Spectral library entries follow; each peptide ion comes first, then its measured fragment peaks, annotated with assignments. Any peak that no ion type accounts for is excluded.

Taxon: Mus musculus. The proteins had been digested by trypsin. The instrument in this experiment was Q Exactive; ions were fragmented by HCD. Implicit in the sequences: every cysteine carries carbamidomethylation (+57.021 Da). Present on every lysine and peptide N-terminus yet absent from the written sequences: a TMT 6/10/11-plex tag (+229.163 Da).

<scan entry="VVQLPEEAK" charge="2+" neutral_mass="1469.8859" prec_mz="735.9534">
<mzs>102.055 227.103 230.171 301.244 329.239 376.276 400.312 428.308 447.313 528.372 556.366 558.340 576.357 641.455 669.451 802.452 915.539 1026.564 1142.659 1143.658</mzs>
<intensities>0.042 0.047 1.000 0.227 0.448 0.297 0.050 0.283 0.176 0.062 0.544 0.074 0.075 0.048 0.172 0.371 0.074 0.045 0.041 0.044</intensities>
<label>"imm E" "int. PE" "intact tag" "a1" "b1" "y1" "a2" "b2" "y2" "a3" "b3" "y3-H2O" "y3" "a4" "b4" "y5" "y6" "y7-NH3" "y8" "y8 M+1"</label>
</scan>
Match confidence: 99%

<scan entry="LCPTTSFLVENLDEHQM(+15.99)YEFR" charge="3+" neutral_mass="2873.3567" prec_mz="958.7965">
<mzs>110.072 120.081 158.093 175.119 229.119 230.171 315.260 322.188 343.255 475.291 503.286 614.296 697.331 701.385 784.424 802.434 825.390 871.456 889.467 962.450 1008.535 1018.525 1036.535 1091.490 1149.617 1206.525</mzs>
<intensities>0.315 1.000 0.092 0.203 0.096 0.509 0.108 0.542 0.299 0.126 0.650 0.134 0.213 0.131 0.094 0.110 0.212 0.487 0.352 0.165 0.082 0.144 0.435 0.165 0.198 0.126</intensities>
<label>"imm H" "imm F" "y1-NH3" "y1" "int. VE" "intact tag" "a1" "y2" "b1" "a2" "b2" "y4" "y5-CH4SO" "b4" "b5-H2O" "b5" "y6-CH4SO" "b6-H2O" "b6" "y7-CH4SO" "a7" "b7-H2O" "b7" "y8-CH4SO" "b8" "y9-CH4SO"</label>
</scan>
Match confidence: 99%

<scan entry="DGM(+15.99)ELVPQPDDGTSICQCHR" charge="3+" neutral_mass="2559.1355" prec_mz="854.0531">
<mzs>110.072 175.119 198.124 226.119 230.170 328.114 345.197 402.218 472.209 485.256 549.255 600.267 614.299 650.302 678.296 727.382 760.298 763.385 791.380 826.451 862.454 890.449 960.412 1118.482 1445.592</mzs>
<intensities>0.677 0.248 0.132 0.491 0.266 0.123 0.106 0.119 0.097 0.130 0.129 0.101 0.512 0.099 1.000 0.574 0.274 0.110 0.601 0.361 0.118 0.398 0.148 0.169 0.147</intensities>
<label>"imm H" "y1" "int. PQ-CO" "int. PQ" "intact tag" "int. PDD" "b1" "b2" "y3" "b3-CH4SO" "b3" "y4" "b4-CH4SO" "a4" "b4" "b5-CH4SO" "y5" "a5" "b5" "b6-CH4SO" "a6" "b6" "y7" "y9" "y12"</label>
</scan>
Match confidence: 99%

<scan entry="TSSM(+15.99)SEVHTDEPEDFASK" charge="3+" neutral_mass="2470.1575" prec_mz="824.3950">
<mzs>102.056 110.072 230.171 237.135 239.114 331.218 336.131 342.129 354.141 376.276 418.251 463.309 477.286 505.282 534.345 588.320 660.797 681.414 796.439 804.395 868.393 903.462 925.480 967.461 1022.537</mzs>
<intensities>0.045 1.000 0.570 0.140 0.044 0.045 0.051 0.111 0.129 0.269 0.053 0.448 0.088 0.155 0.246 0.091 0.053 0.444 0.150 0.622 0.257 0.358 0.055 0.154 0.387</intensities>
<label>"imm E" "imm H" "intact tag" "int. VH" "int. HT" "b1" "int. HTD-H2O" "int. DEP" "int. HTD" "y1" "b2" "y2" "a3" "b3" "y3" "b4-CH4SO" "b10++" "y4" "y5" "b6-CH4SO" "b6" "b7-CH4SO" "y6" "b7" "y7"</label>
</scan>
Match confidence: 99%